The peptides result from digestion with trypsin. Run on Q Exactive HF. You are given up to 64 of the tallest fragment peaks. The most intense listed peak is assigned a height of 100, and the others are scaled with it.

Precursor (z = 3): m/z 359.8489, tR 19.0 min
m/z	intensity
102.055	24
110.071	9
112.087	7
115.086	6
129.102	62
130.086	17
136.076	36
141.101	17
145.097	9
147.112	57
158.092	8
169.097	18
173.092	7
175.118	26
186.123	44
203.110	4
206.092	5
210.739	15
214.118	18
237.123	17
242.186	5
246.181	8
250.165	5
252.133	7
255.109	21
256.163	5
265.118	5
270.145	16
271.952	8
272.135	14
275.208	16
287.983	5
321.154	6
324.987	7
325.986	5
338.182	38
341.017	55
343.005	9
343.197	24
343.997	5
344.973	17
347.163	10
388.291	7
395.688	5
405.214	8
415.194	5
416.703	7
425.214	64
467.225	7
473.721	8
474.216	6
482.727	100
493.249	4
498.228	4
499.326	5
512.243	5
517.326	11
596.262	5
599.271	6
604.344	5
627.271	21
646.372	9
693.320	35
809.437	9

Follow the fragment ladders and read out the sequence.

For the precursor at m/z 359.8489 in charge state 3+, the neutral mass is 1076.525 Da.

For the y series, read from the C-terminus and start from water plus a proton (19.018):
y1 175.118: +156.100 = R
y2 338.182: +163.064 = Y
y3 467.225: +129.043 = E
y4 596.262: +129.037 = E
y5 693.320: +97.058 = P
End of the y ladder to MH+: 384.21 = an unresolved gap

Partial sequence: [384.21]PEEYR.

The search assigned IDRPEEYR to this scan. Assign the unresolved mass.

The gap of 384.21 is IDR, calculated 384.212.
Whole peptide: calculated 1076.525 Da, measured 1076.525.

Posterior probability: 99%
Peak assignments: Imm-E 102.055; Imm-R-NH3 112.087; Imm-Y 136.076; y1-NH3 158.092; y1 175.118; y2-NH3 321.154; y2 338.182; y5++ 347.163; y6-NH3++ 416.703; y6++ 425.214; y3 467.225; y7-H2O++ 473.721; y7-NH3++ 474.216; y7++ 482.727; internal-DRPE 498.228; internal-RPEE 512.243; y4 596.262; y5 693.320